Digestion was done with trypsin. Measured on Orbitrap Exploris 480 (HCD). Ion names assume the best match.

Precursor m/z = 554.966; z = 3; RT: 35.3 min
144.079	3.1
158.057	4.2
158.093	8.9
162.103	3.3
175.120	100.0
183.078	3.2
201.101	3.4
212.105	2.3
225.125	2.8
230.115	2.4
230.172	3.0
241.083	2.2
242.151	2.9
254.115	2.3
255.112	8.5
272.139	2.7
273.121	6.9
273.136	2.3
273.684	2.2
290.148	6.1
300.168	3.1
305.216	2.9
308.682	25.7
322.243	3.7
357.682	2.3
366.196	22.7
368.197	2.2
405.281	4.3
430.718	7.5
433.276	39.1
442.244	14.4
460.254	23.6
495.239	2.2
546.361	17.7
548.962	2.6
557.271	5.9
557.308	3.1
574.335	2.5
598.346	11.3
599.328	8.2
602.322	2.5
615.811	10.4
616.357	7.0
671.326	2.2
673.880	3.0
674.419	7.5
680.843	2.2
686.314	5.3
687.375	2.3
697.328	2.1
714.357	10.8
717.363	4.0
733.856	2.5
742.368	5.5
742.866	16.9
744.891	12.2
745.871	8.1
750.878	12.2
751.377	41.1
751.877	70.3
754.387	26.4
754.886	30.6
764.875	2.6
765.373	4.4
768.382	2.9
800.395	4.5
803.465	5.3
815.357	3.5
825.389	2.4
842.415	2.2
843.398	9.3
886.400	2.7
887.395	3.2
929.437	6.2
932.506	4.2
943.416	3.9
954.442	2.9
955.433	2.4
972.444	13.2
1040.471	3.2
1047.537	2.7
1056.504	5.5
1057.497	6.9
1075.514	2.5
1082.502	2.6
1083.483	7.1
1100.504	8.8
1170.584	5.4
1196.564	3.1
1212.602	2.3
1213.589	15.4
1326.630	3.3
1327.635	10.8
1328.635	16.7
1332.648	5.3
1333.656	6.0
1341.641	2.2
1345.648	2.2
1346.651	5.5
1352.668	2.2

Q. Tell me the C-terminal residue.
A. That is arginine (R).

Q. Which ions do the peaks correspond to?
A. 158.09: y1-NH3; 175.12: y1; 242.15: internal LQ; 272.14: y2-H2O; 273.12: y2-NH3; 290.15: y2; 300.17: y5-NH3(2+); 305.22: tag ion; 308.68: y5(2+); 357.68: y6-NH3(2+); 366.20: y6(2+); 405.28: a1; 430.72: y7(2+); 433.28: b1; 442.24: y4-H2O; 460.25: y4; 495.24: y8(2+); 546.36: b2; 548.96: parent-H2O(3+); 598.35: y5-H2O; 599.33: y5-NH3; 602.32: b7(2+); 615.81: y10(2+); 616.36: y5; 674.42: b3; 687.38: b9(2+); 714.36: y6-NH3; 744.89: b10(2+); 803.47: b4; 842.42: y7-H2O; 843.40: y7-NH3; 932.51: b5; 972.44: y8-NH3; 1047.54: b6; 1100.50: y9-NH3; 1212.60: y10-H2O; 1213.59: y10-NH3

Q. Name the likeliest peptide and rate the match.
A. [TMTpro]-QLQEEDRGIDR
How sure: 0.99
Other contenders: -

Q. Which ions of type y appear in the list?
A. y1, y2, y4, y5, y6, y7, y8 and y10.

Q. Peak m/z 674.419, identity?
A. The annotation at m/z 674.419 is b3, which stands for the first 3 residues (QLQ), charge 1+.

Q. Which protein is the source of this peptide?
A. Calcium uniporter protein, mitochondrial (Mcu, Q3UMR5), residues 113 to 123.